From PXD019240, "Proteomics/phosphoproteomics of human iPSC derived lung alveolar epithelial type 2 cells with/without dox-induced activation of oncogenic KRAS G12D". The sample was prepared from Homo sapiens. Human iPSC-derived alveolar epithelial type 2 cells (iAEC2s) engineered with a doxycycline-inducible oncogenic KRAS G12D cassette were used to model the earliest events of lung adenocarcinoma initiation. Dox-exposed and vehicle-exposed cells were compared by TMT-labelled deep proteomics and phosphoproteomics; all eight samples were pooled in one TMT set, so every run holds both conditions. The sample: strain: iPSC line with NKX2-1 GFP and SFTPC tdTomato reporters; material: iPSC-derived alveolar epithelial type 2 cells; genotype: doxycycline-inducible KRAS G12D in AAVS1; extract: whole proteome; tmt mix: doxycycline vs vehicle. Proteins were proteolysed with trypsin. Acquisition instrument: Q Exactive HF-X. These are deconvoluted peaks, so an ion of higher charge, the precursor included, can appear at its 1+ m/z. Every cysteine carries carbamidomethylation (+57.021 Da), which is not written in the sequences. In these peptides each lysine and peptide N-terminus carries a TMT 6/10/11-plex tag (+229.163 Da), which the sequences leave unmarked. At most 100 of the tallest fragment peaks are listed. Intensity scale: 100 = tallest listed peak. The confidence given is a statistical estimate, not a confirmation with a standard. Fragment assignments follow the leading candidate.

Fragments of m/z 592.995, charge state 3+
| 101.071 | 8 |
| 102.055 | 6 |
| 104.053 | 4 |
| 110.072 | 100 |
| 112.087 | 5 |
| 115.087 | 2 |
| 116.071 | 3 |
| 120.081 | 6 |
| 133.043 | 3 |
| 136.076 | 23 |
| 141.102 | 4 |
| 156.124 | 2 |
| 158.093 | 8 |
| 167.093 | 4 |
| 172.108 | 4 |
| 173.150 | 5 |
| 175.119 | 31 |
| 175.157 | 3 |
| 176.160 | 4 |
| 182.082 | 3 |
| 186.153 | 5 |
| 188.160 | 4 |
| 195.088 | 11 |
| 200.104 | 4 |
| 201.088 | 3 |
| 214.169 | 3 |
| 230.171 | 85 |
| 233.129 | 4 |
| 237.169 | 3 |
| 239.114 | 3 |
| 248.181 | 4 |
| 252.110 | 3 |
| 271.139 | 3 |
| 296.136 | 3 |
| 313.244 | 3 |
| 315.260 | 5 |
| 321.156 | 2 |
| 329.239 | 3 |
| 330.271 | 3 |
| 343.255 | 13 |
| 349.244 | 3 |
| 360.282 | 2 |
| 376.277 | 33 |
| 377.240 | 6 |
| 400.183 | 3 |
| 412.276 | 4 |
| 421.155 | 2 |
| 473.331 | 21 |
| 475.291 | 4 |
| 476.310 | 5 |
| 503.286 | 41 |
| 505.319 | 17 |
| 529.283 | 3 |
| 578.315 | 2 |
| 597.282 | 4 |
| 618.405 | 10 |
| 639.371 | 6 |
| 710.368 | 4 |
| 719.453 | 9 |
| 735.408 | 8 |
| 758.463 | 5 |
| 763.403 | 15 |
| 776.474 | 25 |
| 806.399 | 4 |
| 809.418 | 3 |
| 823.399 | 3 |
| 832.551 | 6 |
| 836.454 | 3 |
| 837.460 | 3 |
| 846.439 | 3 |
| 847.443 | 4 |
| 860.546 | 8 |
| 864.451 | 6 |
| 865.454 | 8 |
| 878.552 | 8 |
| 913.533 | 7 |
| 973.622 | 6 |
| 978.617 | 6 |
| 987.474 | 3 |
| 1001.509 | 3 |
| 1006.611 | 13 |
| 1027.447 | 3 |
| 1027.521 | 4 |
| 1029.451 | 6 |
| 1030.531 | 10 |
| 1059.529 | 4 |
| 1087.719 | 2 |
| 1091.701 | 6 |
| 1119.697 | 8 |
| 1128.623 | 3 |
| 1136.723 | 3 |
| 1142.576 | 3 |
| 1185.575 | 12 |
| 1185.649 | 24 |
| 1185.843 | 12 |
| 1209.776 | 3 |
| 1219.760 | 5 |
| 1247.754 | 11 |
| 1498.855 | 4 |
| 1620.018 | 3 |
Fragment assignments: 376.277 (y1 +K), 505.319 (y2 +E), 618.405 (y3 +L), 719.453 (y4 +T), 776.474 (y5 +G), 913.533 (y6 +H), 343.255 (b1 +L), 503.286 (b2 +C), 763.403 (b4 +PY), 864.451 (b5 +T), 1001.509 (b6 +H), 758.463 (y5-H2O), 846.439 (b5-H2O), 315.260 (a1), 475.291 (a2), 735.408 (a4), 836.454 (a5), 296.136 (int THG), 421.155 (int CPY), 102.055 (imm(E)), 110.072 (imm(H)), 133.043 (imm(C(cam))), 136.076 (imm(Y)), 230.171 (tag ion)
Suggested sequence: LCPYTHGTLEK [99%]
Mods: only the fixed ones | Elemental formula: C74[13C]8H131N17[15N]2O22S | Matched intensity: 50% | Bonds covered: 9 of 10 | Protein: Zinc finger protein 462 (ZNF462, Q96JM2) | Measured neutral mass: 1775.963 Da